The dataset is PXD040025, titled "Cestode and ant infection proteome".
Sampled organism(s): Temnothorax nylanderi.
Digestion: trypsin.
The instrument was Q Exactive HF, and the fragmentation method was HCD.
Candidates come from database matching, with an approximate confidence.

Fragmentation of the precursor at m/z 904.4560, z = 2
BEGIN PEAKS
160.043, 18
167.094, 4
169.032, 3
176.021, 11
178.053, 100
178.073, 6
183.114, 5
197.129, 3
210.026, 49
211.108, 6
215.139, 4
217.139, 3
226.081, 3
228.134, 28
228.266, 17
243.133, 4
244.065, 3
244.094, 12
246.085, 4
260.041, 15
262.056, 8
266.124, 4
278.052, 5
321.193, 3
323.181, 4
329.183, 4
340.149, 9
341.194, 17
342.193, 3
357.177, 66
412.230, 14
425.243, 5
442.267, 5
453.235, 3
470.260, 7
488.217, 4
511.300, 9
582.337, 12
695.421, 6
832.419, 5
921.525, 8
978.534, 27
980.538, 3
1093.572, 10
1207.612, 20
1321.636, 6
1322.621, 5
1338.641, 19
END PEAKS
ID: LNEIMNDGPELAVAH(+57.02)K
Confidence: more likely than not
Neutral mass: 1806.897 Da
Explained peaks: y2+ (341.194) | y3+ (412.230) | y4+ (511.300) | y5+ (582.337) | y6+ (695.421) | y8+ (921.525) | y9+ (978.534) | y10+ (1093.572) | y11+ (1207.612) | y12+ (1338.641) | b2+ (228.134) | b3+ (357.177) | b4+ (470.260) | y2-H2O+ (323.181) | y12-NH3+ (1321.636) | b2-NH3+ (211.108) | b3-NH3+ (340.149) | b4-NH3+ (453.235) | a3+ (329.183) | a4+ (442.267) | internal EI-CO (215.139) | internal NE-H2O (226.081) | internal EI (243.133) | internal NE (244.094) | internal AH(+57.02) (266.124) | internal NEIM (488.217)